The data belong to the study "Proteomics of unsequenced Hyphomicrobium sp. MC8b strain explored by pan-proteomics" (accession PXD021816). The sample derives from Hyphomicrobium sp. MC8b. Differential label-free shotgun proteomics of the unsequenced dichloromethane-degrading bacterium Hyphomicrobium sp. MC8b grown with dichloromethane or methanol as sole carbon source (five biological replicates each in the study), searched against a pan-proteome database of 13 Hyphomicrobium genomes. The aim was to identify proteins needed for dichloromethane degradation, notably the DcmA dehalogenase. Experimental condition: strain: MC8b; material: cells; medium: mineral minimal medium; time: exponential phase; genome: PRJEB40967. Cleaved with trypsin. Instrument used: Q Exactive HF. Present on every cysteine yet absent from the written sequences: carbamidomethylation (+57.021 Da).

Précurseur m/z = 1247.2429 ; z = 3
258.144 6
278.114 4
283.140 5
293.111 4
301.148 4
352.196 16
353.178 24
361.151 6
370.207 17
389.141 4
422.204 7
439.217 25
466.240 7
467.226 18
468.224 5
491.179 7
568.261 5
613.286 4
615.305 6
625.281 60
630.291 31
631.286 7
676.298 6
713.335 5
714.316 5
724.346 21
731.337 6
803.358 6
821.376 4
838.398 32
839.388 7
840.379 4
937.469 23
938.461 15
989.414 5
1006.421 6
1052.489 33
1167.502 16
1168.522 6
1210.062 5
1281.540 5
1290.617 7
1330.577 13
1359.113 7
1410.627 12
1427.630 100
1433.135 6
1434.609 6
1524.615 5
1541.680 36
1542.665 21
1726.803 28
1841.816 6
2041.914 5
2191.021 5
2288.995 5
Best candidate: NLQNYTQM(ox)GGSLEVFSLDGKNPYDDVNVGEYEK 90%
PTMs: oxidation on M8
Monoisotopic mass: 3738.6996 Da
Error: +2.0 ppm
Share of listed intensity explained: 63%
Bonds covered: 14 of 32
Measured neutral mass: 3738.707 Da
Explained peaks:
mz,ion
439.217,y3+
568.261,y4+
625.281,y5+
724.346,y6+
838.398,y7+
937.469,y8+
1052.489,y9+
1167.502,y10+
1330.577,y11+
1427.630,y12+
714.316,y12++
1541.680,y13+
1726.803,y15+
1841.816,y16+
2041.914,y18+
258.144,y2-H2O+
821.376,y7-NH3+
1410.627,y12-NH3+
1434.609,b13-H2O+
278.114,int(NY)
293.111,int(EY)
301.148,int(DGK)
370.207,int(VNVG)
491.179,int(PYDD)